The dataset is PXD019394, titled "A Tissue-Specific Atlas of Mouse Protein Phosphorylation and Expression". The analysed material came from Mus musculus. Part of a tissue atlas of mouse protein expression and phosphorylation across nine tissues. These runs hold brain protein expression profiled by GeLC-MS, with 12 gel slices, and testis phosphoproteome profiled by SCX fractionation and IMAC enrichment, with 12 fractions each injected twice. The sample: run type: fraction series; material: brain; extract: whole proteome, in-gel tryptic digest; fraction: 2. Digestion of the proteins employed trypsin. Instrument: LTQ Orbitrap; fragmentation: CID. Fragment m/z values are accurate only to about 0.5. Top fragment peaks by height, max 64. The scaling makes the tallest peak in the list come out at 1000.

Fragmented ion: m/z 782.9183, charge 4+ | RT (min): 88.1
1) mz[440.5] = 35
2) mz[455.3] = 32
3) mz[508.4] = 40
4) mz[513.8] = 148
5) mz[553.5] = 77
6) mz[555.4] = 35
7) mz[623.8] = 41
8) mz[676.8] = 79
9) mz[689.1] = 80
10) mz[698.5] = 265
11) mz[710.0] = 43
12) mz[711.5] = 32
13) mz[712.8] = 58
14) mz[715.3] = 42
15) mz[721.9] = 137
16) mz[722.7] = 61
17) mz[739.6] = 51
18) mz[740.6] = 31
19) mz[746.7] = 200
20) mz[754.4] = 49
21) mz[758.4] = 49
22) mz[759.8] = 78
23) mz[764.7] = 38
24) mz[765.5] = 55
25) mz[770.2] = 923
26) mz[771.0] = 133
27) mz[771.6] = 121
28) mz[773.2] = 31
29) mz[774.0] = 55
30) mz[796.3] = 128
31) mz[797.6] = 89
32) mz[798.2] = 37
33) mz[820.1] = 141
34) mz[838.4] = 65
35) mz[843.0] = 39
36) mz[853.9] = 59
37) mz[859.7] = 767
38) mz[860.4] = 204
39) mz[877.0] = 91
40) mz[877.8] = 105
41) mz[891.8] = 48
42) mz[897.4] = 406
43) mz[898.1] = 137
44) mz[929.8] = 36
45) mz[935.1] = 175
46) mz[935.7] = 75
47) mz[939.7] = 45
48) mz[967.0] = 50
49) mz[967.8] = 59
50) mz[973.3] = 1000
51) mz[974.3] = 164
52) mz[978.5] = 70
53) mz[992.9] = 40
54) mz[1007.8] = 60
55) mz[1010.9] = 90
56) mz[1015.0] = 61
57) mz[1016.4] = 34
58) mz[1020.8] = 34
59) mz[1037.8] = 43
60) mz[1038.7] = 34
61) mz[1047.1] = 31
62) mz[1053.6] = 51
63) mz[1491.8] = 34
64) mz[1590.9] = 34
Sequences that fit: {"VLNLLWNLAHSDDVPVDIM[+15.9949]DLALSAHIK": 0.99}
PTMs: oxidation on M19
Molecular formula: C141H226N36O42S
Precursor error: +2.1 ppm
Backbone bonds with an ion: 10 of 27
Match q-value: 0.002
Order not fixed by the main ion series: N3-L4, N7-A9, H10-D12, P15-L23, S24-K28
Ion assignments: 555.4 is y5 | 770.2 is y14^2 | 513.8 is y14^3 | 877.0 is y16^2 | 698.5 is y19^3 | 797.6 is y22^3 | 859.7 is y23^3 | 897.4 is y24^3 | 973.3 is y26^3 | 1010.9 is y27^3 | 553.5 is b5 | 689.1 is b12^2 | 746.7 is b13^2 | 1590.9 is b14 | 796.3 is b14^2 | 721.9 is y20^3 or y13^2